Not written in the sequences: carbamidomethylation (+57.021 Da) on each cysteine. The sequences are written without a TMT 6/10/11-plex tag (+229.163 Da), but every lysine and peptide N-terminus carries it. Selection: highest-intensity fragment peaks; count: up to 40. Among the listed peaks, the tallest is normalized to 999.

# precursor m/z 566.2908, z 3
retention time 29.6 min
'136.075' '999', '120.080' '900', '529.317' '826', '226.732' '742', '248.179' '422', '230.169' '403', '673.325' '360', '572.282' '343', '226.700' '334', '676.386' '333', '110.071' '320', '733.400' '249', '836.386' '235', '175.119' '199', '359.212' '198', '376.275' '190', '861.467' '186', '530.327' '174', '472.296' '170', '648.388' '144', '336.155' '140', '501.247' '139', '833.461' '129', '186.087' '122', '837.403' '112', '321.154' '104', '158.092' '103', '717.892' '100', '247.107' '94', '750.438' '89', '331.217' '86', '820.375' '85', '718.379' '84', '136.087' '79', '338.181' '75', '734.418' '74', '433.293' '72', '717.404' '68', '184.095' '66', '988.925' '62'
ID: ELGFGQYTAYYR
P(correct): 90%
Also possible: none
Backbone bonds with an ion: 11 of 11
Residues the ladder does not order: none
Annotated peaks:
  120.080 F immonium
  136.075 Y immonium
  158.092 y1-NH3
  175.119 y1
  186.087 GQ internal
  230.169 tag ion
  321.154 y2-NH3
  331.217 a1
  336.155 YTA internal
  338.181 y2
  359.212 b1
  472.296 b2
  501.247 y3
  529.317 b3
  530.327 b3 13C
  572.282 y4
  648.388 a4
  673.325 y5
  676.386 b4
  733.400 b5
  833.461 a6
  836.386 y6
  837.403 y6 13C
  861.467 b6

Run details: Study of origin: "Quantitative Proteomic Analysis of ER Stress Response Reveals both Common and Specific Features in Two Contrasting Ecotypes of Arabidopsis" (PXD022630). The sample derives from Arabidopsis thaliana. Protease: trypsin. MS2 spectra: HCD, acquired on Q Exactive.